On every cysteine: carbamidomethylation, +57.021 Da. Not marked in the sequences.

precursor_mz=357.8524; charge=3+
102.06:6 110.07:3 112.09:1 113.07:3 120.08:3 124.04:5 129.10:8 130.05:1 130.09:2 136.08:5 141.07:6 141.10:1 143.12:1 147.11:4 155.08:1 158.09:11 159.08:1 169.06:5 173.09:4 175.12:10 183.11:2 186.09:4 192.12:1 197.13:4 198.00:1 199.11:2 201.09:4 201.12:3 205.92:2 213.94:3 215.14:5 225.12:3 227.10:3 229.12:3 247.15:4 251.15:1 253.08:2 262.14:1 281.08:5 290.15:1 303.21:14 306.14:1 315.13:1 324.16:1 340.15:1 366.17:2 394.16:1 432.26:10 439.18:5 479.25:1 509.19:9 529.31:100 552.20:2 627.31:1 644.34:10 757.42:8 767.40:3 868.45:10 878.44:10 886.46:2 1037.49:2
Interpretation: NAELDPEKR (0.99)
Mods: none
Formula: C44H74N14O17
Calculated mass: 1070.5356 Da
Error: -0.2 ppm
Intensity explained: 65%
Backbone bonds with an ion: 8 of 8
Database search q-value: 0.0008
Precursor neutral mass: 1070.535 Da
Order not shown by the fragments: none
Assigned peaks: 102.06 [imm(E)], 112.09 [imm(R-NH3)], 158.09 [a(2)], 169.06 [b(2)-NH3], 173.09 [internal AE-CO], 175.12 [y(1)], 186.09 [b(2)], 199.11 [internal PE-CO], 201.09 [internal AE], 201.12 [internal LD-CO], 227.10 [internal PE], 229.12 [internal LD], 303.21 [y(2)], 315.13 [b(3)], 432.26 [y(3)], 479.25 [y(8)++], 529.31 [y(4)], 627.31 [y(5)-NH3], 644.34 [y(5)], 757.42 [y(6)], 868.45 [y(7)-H2O], 886.46 [y(7)]

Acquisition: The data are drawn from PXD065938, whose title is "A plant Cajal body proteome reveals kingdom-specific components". Sample species: Nicotiana benthamiana. Sample details: material: leaf; extract: streptavidin-enriched biotinylated proteins; treatment: biotin labelling; method: Q Exactive HF, top7; pooled peak list. The protein sample was treated with trypsin for digestion. Multiply charged fragments may be listed at their singly charged m/z, since the data were charge-deconvoluted.